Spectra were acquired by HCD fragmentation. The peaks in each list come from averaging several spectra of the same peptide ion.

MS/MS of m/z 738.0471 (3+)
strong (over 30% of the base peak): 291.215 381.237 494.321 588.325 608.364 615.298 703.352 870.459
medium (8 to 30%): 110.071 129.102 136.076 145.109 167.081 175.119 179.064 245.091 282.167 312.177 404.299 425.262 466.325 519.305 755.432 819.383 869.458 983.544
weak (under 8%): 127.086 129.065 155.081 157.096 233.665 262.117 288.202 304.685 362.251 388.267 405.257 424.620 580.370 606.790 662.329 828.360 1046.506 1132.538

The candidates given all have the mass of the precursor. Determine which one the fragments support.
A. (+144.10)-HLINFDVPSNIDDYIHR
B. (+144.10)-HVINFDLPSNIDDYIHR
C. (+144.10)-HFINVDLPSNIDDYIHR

The answer is B. How many b and y ions match? 9 for A, 15 for B and 11 for C.

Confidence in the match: 99%
Assigned peaks: H immonium (110.07); Y immonium (136.08); cleaved tag (145.11); y_1 (175.12); internal NF (262.12); b_1 (282.17); b_4++ (304.69); y_2 (312.18); b_2 (381.24); y_3 (425.26); a_3 (466.33); b_3 (494.32); a_4 (580.37); y_4 (588.33); y_10-NH3++ (606.79); b_4 (608.36); y_10++ (615.30); y_5 (703.35); b_5 (755.43); b_6 (870.46); b_7 (983.54); y_9 (1132.54)